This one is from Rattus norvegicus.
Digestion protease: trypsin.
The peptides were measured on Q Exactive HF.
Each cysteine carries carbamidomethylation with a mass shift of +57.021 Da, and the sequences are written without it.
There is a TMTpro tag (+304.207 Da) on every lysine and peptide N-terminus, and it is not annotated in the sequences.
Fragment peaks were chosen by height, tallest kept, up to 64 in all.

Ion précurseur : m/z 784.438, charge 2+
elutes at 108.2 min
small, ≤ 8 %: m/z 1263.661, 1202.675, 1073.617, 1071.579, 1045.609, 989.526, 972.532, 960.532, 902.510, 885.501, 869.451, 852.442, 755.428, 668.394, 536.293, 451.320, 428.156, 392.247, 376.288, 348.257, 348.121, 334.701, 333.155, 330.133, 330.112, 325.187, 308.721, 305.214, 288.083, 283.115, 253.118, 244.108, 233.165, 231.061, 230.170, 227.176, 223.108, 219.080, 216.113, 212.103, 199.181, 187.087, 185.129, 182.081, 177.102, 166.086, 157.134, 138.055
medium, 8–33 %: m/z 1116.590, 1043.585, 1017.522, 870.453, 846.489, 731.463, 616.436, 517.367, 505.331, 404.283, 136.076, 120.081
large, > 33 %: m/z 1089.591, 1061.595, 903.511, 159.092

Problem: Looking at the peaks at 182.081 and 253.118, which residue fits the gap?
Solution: Spacing 71.037 -> alanine (A), residue mass 71.037.

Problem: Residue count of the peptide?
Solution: Its length is 11 residues.

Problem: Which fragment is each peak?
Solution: 182.081 y1 +Y | 253.118 y2 +A | 404.283 b1 +V | 517.367 b2 +L | 616.436 b3 +V | 731.463 b4 +D | 846.489 b5 +D | 903.511 b6 +G | 1089.591 b7 +W | 1202.675 b8 +I | 885.501 b6-H2O | 1071.579 b7-H2O | 376.288 a1 | 1061.595 a7 | 157.134 internal LA-CO | 185.129 internal LA | 199.181 internal IL-CO | 216.113 internal GW-CO | 227.176 internal IL | 231.061 internal DD | 244.108 internal GW | 288.083 internal DDG | 330.133 internal VDD | 136.076 Imm-Y | 159.092 Imm-W | 305.214 intact tag

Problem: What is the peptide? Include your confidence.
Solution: VLVDDGWILAY, 0.99

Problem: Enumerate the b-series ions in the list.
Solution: b1, b2, b3, b4, b5, b6, b7 and b8.

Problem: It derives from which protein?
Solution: Prolyl endopeptidase-like (Prepl, Q5HZA6), residues 495 to 505.

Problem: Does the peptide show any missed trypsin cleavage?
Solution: Missed sites: 0.